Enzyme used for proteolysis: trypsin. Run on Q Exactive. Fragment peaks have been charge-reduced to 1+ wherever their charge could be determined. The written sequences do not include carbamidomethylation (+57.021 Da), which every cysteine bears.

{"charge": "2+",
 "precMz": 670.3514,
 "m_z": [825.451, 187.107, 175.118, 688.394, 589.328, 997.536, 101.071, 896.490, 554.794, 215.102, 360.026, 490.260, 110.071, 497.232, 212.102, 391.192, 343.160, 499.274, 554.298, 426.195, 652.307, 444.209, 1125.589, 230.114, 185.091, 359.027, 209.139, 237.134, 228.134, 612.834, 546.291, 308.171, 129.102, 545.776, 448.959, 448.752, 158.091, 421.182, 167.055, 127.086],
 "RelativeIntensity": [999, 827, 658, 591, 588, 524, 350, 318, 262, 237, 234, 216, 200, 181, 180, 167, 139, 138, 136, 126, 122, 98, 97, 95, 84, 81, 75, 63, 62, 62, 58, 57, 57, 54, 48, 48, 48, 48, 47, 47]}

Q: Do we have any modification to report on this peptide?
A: No, there is none to report.

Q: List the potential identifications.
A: DVQTAHVVVTDR
Estimated confidence: almost certain

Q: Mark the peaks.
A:
| m/z | ion |
|---|---|
| 825.451 | y7 |
| 187.107 | a2 |
| 175.118 | y1 |
| 688.394 | y6 |
| 589.328 | y5 |
| 997.536 | y9 |
| 101.071 | imm Q |
| 896.490 | y8 |
| 554.794 | y10-NH3²⁺ |
| 215.102 | b2 |
| 490.260 | y4 |
| 110.071 | imm H |
| 497.232 | b5-H2O |
| 212.102 | internal QT-H2O |
| 391.192 | y3 |
| 343.160 | b3 |
| 499.274 | y9²⁺ |
| 554.298 | y10-H2O²⁺ |
| 426.195 | b4-H2O |
| 652.307 | b6 |
| 444.209 | b4 |
| 1125.589 | y10 |
| 230.114 | internal QT |
| 209.139 | internal HV-CO |
| 237.134 | internal HV |
| 228.134 | internal VQ |
| 612.834 | y11²⁺ |
| 308.171 | internal AHV |
| 448.752 | y8²⁺ |
| 158.091 | y1-NH3 |

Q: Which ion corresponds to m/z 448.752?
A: m/z 448.752 is due to y8²⁺, that is, the last 8 residues (AHVVVTDR), charge 2+.

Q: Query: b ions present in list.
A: b2, b3, b4 and b6.

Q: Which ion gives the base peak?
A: The ion observed at m/z 825.451 is y7. It represents the last 7 residues (HVVVTDR), charge 1+.

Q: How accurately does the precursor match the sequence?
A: Against the calculated m/z of 670.3519, the error is -0.7 ppm.